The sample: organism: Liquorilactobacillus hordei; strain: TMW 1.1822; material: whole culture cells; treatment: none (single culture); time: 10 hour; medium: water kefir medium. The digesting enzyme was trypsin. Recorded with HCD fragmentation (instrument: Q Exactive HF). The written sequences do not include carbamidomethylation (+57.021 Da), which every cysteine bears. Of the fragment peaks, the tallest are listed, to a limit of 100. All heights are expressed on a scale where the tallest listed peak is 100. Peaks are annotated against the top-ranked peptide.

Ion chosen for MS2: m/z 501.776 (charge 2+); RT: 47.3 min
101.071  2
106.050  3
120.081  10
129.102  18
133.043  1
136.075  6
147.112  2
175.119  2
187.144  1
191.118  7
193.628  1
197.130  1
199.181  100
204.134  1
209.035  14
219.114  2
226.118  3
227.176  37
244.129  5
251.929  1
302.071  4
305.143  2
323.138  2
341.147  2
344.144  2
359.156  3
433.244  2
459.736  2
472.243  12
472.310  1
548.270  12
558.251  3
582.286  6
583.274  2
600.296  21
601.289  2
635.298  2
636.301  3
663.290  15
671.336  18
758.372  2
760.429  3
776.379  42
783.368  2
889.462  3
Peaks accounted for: immonium Q 101.07; y1 106.05; a2 199.18; b2 227.18; DK internal 244.13; y3 305.14; LDD internal 344.14; DDK internal 359.16; y4 433.24; LDDK internal 472.24; y5 548.27; y6 663.29; y7-H2O 758.37; y7 776.38; y8 889.46
Best candidate: LILDDKQAS [very strong]
Mods: none
Theoretical neutral mass: 1001.5393 Da
Backbone bonds with an ion: 7 of 8
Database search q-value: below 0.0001
Species: Liquorilactobacillus hordei
Measured neutral mass: 1001.537 Da
Residues the ladder does not order: Q7-A8